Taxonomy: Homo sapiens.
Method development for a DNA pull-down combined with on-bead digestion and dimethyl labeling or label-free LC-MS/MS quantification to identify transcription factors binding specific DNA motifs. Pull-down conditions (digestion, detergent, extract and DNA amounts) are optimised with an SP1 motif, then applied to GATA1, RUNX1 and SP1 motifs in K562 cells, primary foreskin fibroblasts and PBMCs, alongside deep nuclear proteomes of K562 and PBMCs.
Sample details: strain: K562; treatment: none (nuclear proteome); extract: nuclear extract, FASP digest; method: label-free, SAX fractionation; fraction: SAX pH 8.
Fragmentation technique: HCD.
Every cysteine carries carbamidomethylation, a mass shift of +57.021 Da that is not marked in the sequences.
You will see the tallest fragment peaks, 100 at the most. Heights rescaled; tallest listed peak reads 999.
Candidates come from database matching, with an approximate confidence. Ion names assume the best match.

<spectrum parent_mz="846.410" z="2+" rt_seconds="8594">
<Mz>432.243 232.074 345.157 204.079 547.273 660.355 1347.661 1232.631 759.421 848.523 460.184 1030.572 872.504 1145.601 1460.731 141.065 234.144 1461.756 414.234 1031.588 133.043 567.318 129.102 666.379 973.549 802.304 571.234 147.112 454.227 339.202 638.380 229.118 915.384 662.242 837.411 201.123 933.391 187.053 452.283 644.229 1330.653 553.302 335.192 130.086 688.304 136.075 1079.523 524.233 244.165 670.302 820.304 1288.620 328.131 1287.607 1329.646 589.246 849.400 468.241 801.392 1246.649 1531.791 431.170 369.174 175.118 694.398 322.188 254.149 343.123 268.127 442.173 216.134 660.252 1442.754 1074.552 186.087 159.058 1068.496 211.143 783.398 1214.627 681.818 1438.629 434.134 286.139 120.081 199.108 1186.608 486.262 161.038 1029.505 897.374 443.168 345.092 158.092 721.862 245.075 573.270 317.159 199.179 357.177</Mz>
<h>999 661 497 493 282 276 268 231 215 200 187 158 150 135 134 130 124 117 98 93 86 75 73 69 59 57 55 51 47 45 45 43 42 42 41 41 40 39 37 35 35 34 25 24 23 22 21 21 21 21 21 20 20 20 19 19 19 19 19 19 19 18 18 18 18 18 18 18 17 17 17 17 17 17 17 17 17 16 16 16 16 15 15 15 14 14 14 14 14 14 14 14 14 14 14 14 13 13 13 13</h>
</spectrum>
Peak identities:
- 147.11: y1 +K
- 234.14: y2 +S
- 335.19: y3 +T
- 432.24: y4 +P
- 547.27: y5 +D
- 660.36: y6 +L
- 759.42: y7 +V
- 872.50: y8 +L
- 973.55: y9 +T
- 1030.57: y10 +G
- 1145.60: y11 +D
- 1232.63: y12 +S
- 1347.66: y13 +D
- 1460.73: y14 +L
- 1531.79: y15 +A
- 232.07: b2 +CA
- 345.16: b3 +L
- 460.18: b4 +D
- 662.24: b6 +SD
- 820.30: b8 +GT
- 933.39: b9 +L
- 129.10: y1-H2O
- 130.09: y1-NH3
- 216.13: y2-H2O
- 414.23: y4-H2O
- 1214.63: y12-H2O
- 1329.65: y13-H2O
- 721.86: y14-H2O++
- 442.17: b4-H2O
- 644.23: b6-H2O
- 802.30: b8-H2O
- 915.38: b9-H2O
- 133.04: a1
- 204.08: a2
- 317.16: a3
- 837.41: parent-H2O++
- 199.11: internal PT
- 201.12: internal LD-CO
- 229.12: internal LD
- 268.13: internal PTS-H2O
- 286.14: internal PTS
Peptide call: CALDSDGTLVLDPTSK [near certain]
PTMs: only the fixed ones; Bonds covered: 15 of 15; Protein match: Exosome complex component RRP46 (EXOSC5, Q9NQT4); Precursor neutral mass: 1690.805 Da